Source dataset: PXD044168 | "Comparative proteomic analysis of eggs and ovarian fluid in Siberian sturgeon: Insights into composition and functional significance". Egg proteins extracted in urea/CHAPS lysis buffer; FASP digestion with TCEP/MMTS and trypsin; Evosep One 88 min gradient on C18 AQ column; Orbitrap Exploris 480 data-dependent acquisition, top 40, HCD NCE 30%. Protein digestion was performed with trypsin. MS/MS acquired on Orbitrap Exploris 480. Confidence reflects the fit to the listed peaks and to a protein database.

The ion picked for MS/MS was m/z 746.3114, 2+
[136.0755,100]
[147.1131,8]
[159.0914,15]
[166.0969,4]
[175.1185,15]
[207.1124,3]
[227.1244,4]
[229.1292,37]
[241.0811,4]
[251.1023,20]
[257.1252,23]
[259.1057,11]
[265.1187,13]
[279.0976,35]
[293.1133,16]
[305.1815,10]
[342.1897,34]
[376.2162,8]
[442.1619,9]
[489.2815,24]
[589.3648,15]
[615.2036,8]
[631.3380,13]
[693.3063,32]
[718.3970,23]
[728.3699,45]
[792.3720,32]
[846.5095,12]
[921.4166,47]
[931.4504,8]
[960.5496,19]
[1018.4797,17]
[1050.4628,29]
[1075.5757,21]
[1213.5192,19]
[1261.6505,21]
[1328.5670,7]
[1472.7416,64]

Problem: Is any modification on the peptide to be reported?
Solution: The answer is no.

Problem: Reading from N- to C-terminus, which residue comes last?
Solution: The residue is lysine (K).

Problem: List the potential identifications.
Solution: YDYEEVDSDAASK (confidence 99%)

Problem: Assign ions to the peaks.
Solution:
136.0755	imm Y
147.1131	y1
251.1023	a2
265.1187	internal YE-CO
279.0976	b2
293.1133	internal YE
305.1815	y3
376.2162	y4
442.1619	b3
693.3063	y7
792.3720	y8
921.4166	y9
1050.4628	y10
1213.5192	y11

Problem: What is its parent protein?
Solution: Phosphoglucomutase-1 (EOD39_7017, A0A444U8G1, Acipenser ruthenus), residues 432 to 444; it is shared, with other genes numbering 2.

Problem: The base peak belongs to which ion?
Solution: That's imm Y at m/z 136.0755, in other words the immonium ion of tyrosine.

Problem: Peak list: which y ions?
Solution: y1, y3, y4, y7, y8, y9, y10 and y11.